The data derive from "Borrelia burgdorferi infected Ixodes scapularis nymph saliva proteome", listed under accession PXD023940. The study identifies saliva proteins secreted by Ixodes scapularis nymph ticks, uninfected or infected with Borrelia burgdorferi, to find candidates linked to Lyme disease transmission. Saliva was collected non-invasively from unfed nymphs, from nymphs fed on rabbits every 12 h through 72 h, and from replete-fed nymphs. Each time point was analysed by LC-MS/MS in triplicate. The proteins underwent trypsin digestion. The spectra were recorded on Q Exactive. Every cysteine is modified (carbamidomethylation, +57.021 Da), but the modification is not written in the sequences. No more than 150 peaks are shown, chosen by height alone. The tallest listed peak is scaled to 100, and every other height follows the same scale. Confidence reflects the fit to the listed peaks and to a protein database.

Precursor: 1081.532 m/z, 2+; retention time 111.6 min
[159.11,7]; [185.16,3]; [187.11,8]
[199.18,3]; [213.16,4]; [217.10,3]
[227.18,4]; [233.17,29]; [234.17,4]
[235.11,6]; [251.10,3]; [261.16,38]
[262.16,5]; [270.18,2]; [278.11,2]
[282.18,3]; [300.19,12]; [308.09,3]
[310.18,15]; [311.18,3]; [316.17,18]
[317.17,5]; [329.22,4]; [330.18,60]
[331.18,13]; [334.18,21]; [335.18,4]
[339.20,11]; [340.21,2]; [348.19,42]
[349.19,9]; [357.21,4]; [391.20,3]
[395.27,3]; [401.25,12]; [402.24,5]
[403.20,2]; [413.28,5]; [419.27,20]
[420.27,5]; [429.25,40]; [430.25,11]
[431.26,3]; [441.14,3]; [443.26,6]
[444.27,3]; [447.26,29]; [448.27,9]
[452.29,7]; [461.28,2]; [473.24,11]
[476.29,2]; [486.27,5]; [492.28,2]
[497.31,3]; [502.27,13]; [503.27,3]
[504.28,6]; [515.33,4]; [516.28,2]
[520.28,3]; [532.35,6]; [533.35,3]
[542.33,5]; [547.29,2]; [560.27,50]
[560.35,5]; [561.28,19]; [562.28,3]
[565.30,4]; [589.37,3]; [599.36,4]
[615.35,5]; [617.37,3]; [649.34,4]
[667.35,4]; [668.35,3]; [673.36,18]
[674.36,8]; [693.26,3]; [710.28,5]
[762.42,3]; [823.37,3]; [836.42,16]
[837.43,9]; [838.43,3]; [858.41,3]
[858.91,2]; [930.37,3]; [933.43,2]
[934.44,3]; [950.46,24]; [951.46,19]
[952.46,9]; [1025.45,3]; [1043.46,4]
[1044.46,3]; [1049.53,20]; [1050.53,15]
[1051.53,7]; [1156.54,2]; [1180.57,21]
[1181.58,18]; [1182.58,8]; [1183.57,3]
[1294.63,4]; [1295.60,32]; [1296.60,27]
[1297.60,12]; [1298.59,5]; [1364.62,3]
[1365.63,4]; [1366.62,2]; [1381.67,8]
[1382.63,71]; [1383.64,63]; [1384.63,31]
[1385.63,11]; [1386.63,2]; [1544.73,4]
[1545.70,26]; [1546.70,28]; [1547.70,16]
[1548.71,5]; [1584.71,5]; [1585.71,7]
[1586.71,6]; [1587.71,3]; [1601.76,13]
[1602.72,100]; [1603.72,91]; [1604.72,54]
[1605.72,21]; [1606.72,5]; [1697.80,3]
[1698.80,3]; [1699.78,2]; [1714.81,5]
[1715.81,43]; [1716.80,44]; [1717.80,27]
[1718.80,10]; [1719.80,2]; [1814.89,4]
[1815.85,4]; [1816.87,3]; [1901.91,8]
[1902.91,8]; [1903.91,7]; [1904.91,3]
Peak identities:
- 310.18: y(2)
- 473.24: y(3)
- 560.27: y(4)
- 673.36: y(5)
- 836.42: y(6)
- 950.46: y(7)
- 1049.53: y(8)
- 1180.57: y(9)
- 1295.60: y(10)
- 1382.63: y(11)
- 1545.70: y(12)
- 1602.72: y(13)
- 1715.81: y(14)
- 858.41: y(14)^2+
- 1901.91: y(16)
- 261.16: b(2)
- 348.19: b(3)
- 447.26: b(4)
- 560.35: b(5)
- 617.37: b(6)
- 933.43: y(7)-NH3
- 1364.62: y(11)-H2O
- 1584.71: y(13)-H2O
- 1697.80: y(14)-H2O
- 330.18: b(3)-H2O
- 429.25: b(4)-H2O
- 542.33: b(5)-H2O
- 599.36: b(6)-H2O
- 762.42: b(7)-H2O
- 233.17: a(2)
- 419.27: a(4)
- 532.35: a(5)
- 589.37: a(6)
- 159.11: internal SV-CO
- 185.16: internal VL-CO
- 187.11: internal SV
- 213.16: internal VL
- 217.10: internal FS-H2O
- 235.11: internal FS
- 251.10: internal YS
- 270.18: internal VLG
- 278.11: internal NY
- 282.18: internal SVL-H2O
- 300.19: internal SVL
- 316.17: internal FSV-H2O
- 334.18: internal FSV
- 357.21: internal SVLG
- 391.20: internal NYI
- 234.17: a(2) M+1
- 262.16: b(2) M+1
- 311.18: y(2) M+1
- 317.17: internal FSV-H2O M+1
- 331.18: b(3)-H2O M+1
- 335.18: internal FSV M+1
- 349.19: b(3) M+1
- 420.27: a(4) M+1
- 430.25: b(4)-H2O M+1
- 431.26: b(4)-H2O M+2
- 448.27: b(4) M+1
- 533.35: a(5) M+1
- 561.28: y(4) M+1
- 562.28: y(4) M+2
- 674.36: y(5) M+1
- 837.43: y(6) M+1
- 838.43: y(6) M+2
- 858.91: y(14)^2+ M+1
- 934.44: y(7)-NH3 M+1
- 951.46: y(7) M+1
- 952.46: y(7) M+2
- 1050.53: y(8) M+1
- 1181.58: y(9) M+1
- 1182.58: y(9) M+2
- 1296.60: y(10) M+1
- 1297.60: y(10) M+2
- 1365.63: y(11)-H2O M+1
- 1366.62: y(11)-H2O M+2
- 1383.64: y(11) M+1
- 1384.63: y(11) M+2
- 1385.63: y(11) M+3
- 1546.70: y(12) M+1
- 1547.70: y(12) M+2
- 1548.71: y(12) M+3
- 1585.71: y(13)-H2O M+1
- 1586.71: y(13)-H2O M+2
- 1587.71: y(13)-H2O M+3
- 1603.72: y(13) M+1
- 1604.72: y(13) M+2
- 1605.72: y(13) M+3
- 1698.80: y(14)-H2O M+1
- 1716.80: y(14) M+1
- 1717.80: y(14) M+2
- 1718.80: y(14) M+3
- 1902.91: y(16) M+1
- 1903.91: y(16) M+2
- 1904.91: y(16) M+3
Call: IFSVLGYSN[Deamidated]MVNYISYYK
Match probability: 99%
Mods: deamidation on N9; Molecular formula: C103H148N20O29S; Cleavages seen: 15 of 17; From protein: Putative vitellogenin-2 (A0A4D5RG15); Residues: 1335-1352; Taxon: Ixodes scapularis; Observed mass: 2161.049 Da; Residues the ladder does not order: I1-F2, Y17-K18